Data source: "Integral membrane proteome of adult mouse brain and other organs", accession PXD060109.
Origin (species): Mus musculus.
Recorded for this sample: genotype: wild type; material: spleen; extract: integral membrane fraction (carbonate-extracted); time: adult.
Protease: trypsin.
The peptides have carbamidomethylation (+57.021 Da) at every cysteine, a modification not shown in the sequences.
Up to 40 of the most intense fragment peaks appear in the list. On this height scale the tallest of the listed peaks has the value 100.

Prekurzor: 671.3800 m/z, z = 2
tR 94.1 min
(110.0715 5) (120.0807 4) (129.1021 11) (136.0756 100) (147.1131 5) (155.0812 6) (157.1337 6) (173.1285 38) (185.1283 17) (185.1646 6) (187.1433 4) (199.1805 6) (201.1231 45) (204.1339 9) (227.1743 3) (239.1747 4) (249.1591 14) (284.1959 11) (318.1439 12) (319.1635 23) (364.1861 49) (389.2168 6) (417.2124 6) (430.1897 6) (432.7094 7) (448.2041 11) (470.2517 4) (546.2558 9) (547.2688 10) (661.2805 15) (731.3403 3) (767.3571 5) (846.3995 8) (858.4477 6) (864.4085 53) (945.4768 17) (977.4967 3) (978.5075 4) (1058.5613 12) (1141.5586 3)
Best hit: LAVLSSSLTHWK
ID confidence: fairly confident
Other candidates: none in contention
PTMs: none
Error: +0.2 ppm
Explained intensity: 17%
Species: Mus musculus
Precursor neutral mass: 1340.745 Da
Stretches of unproven order: L1-A2, S6-T9, H10-W11
Explained peaks: 147.1131 [y1 +K], 470.2517 [y3 +HW], 858.4477 [y7], 945.4768 [y8 +S], 1058.5613 [y9 +L], 185.1283 [b2 +LA], 284.1959 [b3 +V], 129.1021 [y1-H2O], 157.1337 [a2], 110.0715 [imm. H]